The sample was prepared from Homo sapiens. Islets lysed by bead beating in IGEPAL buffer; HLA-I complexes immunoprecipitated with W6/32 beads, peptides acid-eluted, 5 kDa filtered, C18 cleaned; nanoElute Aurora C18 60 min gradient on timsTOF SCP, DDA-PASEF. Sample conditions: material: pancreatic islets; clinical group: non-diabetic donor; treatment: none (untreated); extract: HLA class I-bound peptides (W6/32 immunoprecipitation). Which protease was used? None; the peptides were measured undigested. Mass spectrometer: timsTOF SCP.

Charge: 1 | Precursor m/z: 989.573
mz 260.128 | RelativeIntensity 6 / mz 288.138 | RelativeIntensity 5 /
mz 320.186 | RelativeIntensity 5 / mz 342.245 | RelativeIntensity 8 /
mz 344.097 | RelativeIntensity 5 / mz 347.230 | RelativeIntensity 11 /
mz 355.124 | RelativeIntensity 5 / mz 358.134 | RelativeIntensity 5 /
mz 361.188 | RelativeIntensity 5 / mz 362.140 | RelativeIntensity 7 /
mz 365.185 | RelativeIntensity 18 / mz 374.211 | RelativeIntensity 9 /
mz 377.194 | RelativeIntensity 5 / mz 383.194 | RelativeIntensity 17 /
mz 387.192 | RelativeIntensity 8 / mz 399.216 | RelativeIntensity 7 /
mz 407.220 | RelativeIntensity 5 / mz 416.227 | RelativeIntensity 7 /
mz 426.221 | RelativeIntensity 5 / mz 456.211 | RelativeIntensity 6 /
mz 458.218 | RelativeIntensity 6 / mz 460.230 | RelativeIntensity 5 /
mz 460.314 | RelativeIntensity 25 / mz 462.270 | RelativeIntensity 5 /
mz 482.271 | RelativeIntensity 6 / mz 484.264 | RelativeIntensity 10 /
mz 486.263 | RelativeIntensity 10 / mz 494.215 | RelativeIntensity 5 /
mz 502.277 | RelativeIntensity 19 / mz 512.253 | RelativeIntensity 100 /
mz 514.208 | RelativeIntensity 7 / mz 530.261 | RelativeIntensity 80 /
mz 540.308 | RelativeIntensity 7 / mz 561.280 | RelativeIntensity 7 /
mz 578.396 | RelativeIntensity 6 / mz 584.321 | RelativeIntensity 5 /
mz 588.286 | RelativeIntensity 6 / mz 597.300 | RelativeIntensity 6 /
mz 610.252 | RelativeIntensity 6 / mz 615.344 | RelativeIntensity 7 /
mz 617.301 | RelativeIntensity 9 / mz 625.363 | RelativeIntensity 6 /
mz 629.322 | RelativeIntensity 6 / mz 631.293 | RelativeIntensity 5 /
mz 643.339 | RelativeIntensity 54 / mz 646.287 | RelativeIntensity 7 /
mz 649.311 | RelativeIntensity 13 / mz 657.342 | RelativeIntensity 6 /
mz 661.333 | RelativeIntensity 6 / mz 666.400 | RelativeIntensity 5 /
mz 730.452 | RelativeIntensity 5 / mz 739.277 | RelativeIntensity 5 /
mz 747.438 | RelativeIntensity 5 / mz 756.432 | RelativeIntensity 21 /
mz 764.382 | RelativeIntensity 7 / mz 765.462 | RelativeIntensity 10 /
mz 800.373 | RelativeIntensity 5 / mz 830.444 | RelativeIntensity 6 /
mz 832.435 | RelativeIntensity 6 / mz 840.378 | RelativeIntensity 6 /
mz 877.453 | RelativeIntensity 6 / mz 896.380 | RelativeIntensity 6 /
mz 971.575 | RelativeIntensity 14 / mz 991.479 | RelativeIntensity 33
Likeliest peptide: [Gln->pyro-Glu]-QIASFLLSK (prob. 99%)
Modifications: cyclisation to pyroglutamate on the N-terminus | Formula: C47H76N10O13 | Monoisotopic mass: 988.5593 Da | Cleavages seen: 4 of 8 | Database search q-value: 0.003 | From protein: Inositol 1,4,5-trisphosphate receptor-interacting protein (ITPRIP, Q8IWB1) | Species: Homo sapiens | Stretches of unproven order: Q1-S4, S8-K9
Explained peaks: 347.23 = y3; 460.31 = y4; 383.19 = b4; 530.26 = b5; 756.43 = b7; 747.44 = y7-18; 365.19 = b4-18; 512.25 = b5-18